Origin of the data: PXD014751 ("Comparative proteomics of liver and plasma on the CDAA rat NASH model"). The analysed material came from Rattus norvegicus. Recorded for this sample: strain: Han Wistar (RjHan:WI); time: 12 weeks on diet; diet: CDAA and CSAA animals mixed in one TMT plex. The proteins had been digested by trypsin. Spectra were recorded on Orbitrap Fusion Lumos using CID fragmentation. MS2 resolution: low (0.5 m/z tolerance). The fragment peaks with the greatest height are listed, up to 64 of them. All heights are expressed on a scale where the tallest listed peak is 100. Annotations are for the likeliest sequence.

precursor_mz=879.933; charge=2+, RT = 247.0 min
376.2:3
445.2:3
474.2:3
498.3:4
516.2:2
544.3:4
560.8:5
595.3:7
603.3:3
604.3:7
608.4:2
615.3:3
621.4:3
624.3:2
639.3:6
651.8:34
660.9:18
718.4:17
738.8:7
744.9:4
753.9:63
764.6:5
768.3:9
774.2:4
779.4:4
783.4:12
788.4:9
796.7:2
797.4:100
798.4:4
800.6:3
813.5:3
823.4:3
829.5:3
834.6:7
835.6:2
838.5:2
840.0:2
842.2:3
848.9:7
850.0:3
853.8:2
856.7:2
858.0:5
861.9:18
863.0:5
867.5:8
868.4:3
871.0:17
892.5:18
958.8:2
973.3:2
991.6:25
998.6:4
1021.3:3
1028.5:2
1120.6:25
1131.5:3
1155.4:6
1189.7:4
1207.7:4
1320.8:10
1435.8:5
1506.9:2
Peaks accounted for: y6 639.3 | y7 +E 768.3 | y8 +V 867.5 | b5 779.4 | b6 +I 892.5 | b7 +V 991.6 | b8 +E 1120.6 | b9 +S 1207.7 | b10 +L 1320.8 | b11 +D 1435.8 | b12 +A 1506.9 | y6-H2O 621.4 | b9-H2O 1189.7 | a4 604.3 | p-H2O^2 871.0 | y8 isotope 868.4
First choice: [TMT6plex]-GTEDFIVESLDASF (confident)
Modifications: a TMT 6/10/11-plex tag on the N-terminus | Elemental formula: C76[13C]4H120N15[15N]O28 | Calculated monoisotopic mass: 1757.8563 Da | Protein match: Translocon-associated protein subunit alpha (Ssr1, Q7TPJ0) | Organism: Rattus norvegicus | Residues whose order the peaks leave open: G1-F5, S13-F14